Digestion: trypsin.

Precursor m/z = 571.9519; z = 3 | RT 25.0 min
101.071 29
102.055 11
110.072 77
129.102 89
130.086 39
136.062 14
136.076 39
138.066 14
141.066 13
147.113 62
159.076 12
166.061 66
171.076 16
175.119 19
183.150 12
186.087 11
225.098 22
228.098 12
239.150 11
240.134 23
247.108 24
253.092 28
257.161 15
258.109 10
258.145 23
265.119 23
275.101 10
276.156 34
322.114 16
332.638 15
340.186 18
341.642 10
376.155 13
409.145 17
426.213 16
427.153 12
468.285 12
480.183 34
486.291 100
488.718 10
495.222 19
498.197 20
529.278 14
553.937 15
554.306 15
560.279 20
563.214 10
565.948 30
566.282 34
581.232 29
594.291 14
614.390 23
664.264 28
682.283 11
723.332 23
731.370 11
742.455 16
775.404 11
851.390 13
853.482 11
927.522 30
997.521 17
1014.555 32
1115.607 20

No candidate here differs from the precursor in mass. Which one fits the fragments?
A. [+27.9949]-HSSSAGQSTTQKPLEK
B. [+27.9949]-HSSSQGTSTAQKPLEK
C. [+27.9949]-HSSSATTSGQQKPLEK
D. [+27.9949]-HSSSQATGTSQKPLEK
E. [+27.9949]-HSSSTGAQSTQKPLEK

C, that is, [+27.9949]-HSSSATTSGQQKPLEK. Per candidate, the matched b and y ions number 10 for A, 9 for B, 13 for C, 9 for D and 9 for E.

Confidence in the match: 0.85
Annotated peaks:
y4	486.291
y1-H2O	129.102
imm. H	110.072
b1	166.061
y1	147.113
y1-NH3	130.086
y2	276.156
b5-H2O	480.183
parent-NH3+++	566.282
y9	1014.555
y8	927.522
parent-H2O+++	565.948
imm. Q	101.071
b6-H2O	581.232
b2	253.092
y2-H2O	258.145
y5	614.390
a2	225.098
y10	1115.607
b5	498.197
int PLE	340.186
y9-NH3	997.521
b4-H2O	409.145
b3-H2O	322.114
y6	742.455
int QK	257.161
a1	138.066
int SA-H2O	141.066
b4	427.153
int SA	159.076
y4-H2O	468.285
int GQ	186.087
y14++	731.370
y7-NH3	853.482
b7-H2O	682.283
imm. E	102.055
b7-H2O++	341.642